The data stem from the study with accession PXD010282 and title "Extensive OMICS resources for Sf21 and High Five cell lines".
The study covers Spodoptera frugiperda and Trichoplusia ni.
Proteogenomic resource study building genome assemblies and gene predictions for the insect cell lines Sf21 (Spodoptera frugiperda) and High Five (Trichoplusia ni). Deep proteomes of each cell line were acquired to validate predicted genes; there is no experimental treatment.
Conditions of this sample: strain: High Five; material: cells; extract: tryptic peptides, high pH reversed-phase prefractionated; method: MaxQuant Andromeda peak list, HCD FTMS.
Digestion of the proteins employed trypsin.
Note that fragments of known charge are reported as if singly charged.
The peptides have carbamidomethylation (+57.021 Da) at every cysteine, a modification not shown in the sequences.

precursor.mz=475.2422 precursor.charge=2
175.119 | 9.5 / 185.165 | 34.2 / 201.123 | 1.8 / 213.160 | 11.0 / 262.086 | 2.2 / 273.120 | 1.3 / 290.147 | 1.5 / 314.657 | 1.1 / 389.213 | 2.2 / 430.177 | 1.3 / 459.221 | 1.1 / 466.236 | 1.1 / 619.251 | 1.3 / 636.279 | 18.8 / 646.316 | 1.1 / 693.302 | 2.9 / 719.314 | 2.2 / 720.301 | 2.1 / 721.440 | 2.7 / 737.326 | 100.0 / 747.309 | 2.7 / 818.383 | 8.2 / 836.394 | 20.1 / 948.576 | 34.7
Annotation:
175.119  y1
290.147  y2
389.213  y3
636.279  y5
737.326  y6
836.394  y7
213.160  b2
273.120  y2-NH3
459.221  y4-NH3
619.251  y5-NH3
719.314  y6-H2O
720.301  y6-NH3
818.383  y7-H2O
185.165  a2
466.236  parent-H2O 2+
201.123  int VT
262.086  int TC
Match: IVTCSVDR
Match probability: 0.99
Modifications: only the fixed ones
Molecular formula: C38H68N12O14S
Intensity explained: 83%
Cleavages seen: 6 of 7
Neutral mass: 948.470 Da